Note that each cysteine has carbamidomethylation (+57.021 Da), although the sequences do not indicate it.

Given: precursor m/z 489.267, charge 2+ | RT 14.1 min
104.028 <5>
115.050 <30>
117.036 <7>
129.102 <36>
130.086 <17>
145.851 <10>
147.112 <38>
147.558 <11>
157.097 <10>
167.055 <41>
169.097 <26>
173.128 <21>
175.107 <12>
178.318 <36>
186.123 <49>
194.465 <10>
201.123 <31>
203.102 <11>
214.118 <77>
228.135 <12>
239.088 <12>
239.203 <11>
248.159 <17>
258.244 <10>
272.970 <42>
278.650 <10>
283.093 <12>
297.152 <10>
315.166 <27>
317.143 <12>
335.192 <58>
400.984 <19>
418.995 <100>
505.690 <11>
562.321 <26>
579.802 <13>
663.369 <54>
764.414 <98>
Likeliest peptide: GGVTTNISTK
How sure: 99%
Other contenders: n/a
Modified residues: none
Molecular formula: C40H72N12O16
Calculated mass: 976.5189 Da
Matched intensity: 63%
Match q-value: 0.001
Fragment ions: {"764.414": "y7+", "214.118": "b3+", "335.192": "y3+", "663.369": "y6+", "186.123": "a3+", "147.112": "y1+", "129.102": "y1-H2O+", "201.123": "VT internal", "115.050": "b2+", "315.166": "b4+", "562.321": "y5+", "173.128": "VT-CO internal", "130.086": "y1-NH3+", "248.159": "y2+", "228.135": "NI internal", "317.143": "TTN internal", "175.107": "TT-CO internal", "203.102": "TT internal", "297.152": "b4-H2O+", "157.097": "GV internal"}

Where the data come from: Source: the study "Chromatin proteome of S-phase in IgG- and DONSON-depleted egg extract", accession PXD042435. In terms of species, the sample is from Xenopus laevis. Experimental condition: material: egg extract replicating chromatin; fraction: band 06. Proteins were proteolysed with trypsin. The mass spectrometer was Orbitrap Fusion Lumos.